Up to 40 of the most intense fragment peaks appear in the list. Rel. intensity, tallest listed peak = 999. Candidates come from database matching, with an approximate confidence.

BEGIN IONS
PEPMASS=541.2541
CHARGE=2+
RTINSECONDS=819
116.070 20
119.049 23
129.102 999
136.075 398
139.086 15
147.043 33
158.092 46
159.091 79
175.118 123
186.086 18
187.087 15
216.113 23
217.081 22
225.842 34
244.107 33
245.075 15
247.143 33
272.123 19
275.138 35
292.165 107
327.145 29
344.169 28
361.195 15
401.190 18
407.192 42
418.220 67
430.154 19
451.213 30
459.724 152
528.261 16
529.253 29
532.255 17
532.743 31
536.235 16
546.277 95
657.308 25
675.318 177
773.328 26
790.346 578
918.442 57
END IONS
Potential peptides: {"YKN[+0.9840]EQGWR": "99%"}
Elemental formula: C48H68N14O15
Precursor mass error: -4.8 ppm
Matched intensity: 65%
Bond coverage: 7 of 7
Protein match: SWI/SNF complex subunit SMARCC1 (SMARCC1, Q92922)
Protein positions: 128-135
Organism: Homo sapiens
Fragment ions: 175.118 [y1], 361.195 [y2], 418.220 [y3], 546.277 [y4], 675.318 [y5], 790.346 [y6], 918.442 [y7], 459.724 [y7^2], 292.165 [b2], 407.192 [b3], 536.235 [b4], 158.092 [y1-NH3], 344.169 [y2-NH3], 401.190 [y3-NH3], 529.253 [y4-NH3], 657.308 [y5-H2O], 773.328 [y6-NH3], 451.213 [y7-NH3^2], 275.138 [b2-NH3], 532.255 [precursor-H2O^2], 532.743 [precursor-NH3^2], 186.086 [int(QG)], 216.113 [int(GW-CO)], 217.081 [int(N[+0.9840]E-CO)], 244.107 [int(GW)], 245.075 [int(N[+0.9840]E)], 430.154 [int(N[+0.9840]EQG)], 136.075 [immonium Y], 159.091 [immonium W]

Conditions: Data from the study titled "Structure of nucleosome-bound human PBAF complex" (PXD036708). The biological source of the sample is Homo sapiens. Structural study of the recombinant 13-subunit human PBAF chromatin remodeling complex bound to an in vitro acetylated nucleosome in the ADP-BeF3 state. Cross-linking mass spectrometry of the PBAF-nucleosome complex supported cryo-EM model building; the three runs are repeat injections of one cross-linked sample. PBAF (expressed in Expi293F cells) mixed 1:1 with acetylated nucleosome plus ADP-BeF3, cross-linked with DSS, acetone precipitated, reduced, alkylated, trypsin digested, C18 desalted; EASY-nLC, Q Exactive DDA, pLink2 analysis. For digestion, trypsin was used. Spectra were acquired by HCD fragmentation; the instrument was Q Exactive.